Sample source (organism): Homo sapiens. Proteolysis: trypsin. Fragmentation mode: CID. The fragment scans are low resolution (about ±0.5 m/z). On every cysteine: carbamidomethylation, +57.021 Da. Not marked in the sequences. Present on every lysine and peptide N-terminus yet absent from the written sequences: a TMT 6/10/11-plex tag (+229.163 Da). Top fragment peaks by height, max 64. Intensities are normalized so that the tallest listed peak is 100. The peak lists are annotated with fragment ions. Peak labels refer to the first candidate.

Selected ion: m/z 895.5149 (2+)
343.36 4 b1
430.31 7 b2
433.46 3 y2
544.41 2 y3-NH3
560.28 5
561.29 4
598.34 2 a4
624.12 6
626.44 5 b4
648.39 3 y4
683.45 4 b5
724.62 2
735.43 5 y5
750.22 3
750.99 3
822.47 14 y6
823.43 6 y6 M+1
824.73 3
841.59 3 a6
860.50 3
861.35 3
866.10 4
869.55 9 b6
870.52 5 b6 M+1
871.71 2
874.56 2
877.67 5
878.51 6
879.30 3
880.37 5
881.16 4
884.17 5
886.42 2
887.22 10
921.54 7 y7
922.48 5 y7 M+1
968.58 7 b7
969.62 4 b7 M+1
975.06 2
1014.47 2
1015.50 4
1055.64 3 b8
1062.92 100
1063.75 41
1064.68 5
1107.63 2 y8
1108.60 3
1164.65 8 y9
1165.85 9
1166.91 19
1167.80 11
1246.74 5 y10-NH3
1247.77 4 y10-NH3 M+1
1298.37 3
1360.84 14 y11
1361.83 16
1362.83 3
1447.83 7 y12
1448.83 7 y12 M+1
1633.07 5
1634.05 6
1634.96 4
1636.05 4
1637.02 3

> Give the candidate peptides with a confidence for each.
1. LSPVGWVSSSQGK, 0.99

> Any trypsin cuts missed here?
Missed cleavages: none.